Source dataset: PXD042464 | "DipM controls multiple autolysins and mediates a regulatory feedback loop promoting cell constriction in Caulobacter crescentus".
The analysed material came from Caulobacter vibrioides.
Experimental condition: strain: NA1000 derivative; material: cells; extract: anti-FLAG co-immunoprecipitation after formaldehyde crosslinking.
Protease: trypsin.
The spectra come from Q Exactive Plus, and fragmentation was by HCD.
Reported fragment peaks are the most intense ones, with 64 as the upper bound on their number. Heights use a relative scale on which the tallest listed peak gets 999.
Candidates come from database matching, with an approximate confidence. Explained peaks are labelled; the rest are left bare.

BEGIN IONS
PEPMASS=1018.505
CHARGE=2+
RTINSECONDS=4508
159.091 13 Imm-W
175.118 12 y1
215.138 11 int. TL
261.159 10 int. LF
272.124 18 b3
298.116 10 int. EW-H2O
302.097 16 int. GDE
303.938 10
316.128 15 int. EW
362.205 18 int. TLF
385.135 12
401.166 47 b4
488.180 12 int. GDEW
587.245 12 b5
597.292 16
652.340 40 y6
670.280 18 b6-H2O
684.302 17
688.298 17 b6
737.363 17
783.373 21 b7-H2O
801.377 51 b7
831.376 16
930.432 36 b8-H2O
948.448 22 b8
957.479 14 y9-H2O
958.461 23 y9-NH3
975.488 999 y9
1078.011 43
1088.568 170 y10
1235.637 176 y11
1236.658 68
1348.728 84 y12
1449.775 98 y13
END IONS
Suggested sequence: VGDEWTLFIPPELGYGSR
Confidence: very likely
Modified residues: none
Theoretical neutral mass: 2035.0051 Da
Matched intensity: 91%
Cleavages seen: 9 of 17
Protein match: Peptidyl-prolyl cis-trans isomerase (CCNA_02889, A0A0H3CBQ0)
Protein positions: 127-144
Protein's organism: Caulobacter vibrioides
Order not shown by the fragments: V1-D3, P10-E12, L13-S17